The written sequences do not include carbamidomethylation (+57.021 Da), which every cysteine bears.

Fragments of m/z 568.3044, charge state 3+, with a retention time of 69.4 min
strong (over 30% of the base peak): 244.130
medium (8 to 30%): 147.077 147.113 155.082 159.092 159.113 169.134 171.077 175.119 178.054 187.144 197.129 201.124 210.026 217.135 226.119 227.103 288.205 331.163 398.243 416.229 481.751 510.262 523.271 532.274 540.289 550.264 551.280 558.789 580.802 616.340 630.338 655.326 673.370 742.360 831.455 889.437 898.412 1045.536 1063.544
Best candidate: VSIHSLGHMTPVLSPQ
Est. probability: 99%
Modified residues: none
Chemical formula: C75H123N21O22S
Calculated mass: 1701.8872 Da
Intensity explained: 55%
Protein match: Tubulointerstitial nephritis antigen-like (TINAGL1, Q9GZM7)
Location: 242-257
Neutral mass: 1701.891 Da
Termini: one end was not made by the enzyme
Peak labels: 244.130 y2, 532.274 b10++, 523.271 b10-H2O++, 147.077 y1, 169.134 int. PV-CO, 580.802 b11++, 1063.544 b10, 227.103 y2-NH3, 630.338 b12++, 416.229 b8++, 1045.536 b10-H2O, 159.113 a2, 197.129 int. PV, 226.119 y2-H2O, 831.455 b8, 481.751 b9++, 331.163 y3, 201.124 int. SI

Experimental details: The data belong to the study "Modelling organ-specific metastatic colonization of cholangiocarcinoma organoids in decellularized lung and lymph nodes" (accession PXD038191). The sample was taken from Homo sapiens. Decellularized scaffolds homogenized, reduced, alkylated, PNGase F and trypsin digested, C18 stage-tip desalted; nanoLC 90 min gradient, Orbitrap Fusion Lumos, HCD data-dependent acquisition, label-free. Experimental condition: material: decellularized lung tissue. The sample was digested using trypsin. Acquisition: HCD on Orbitrap Fusion Lumos.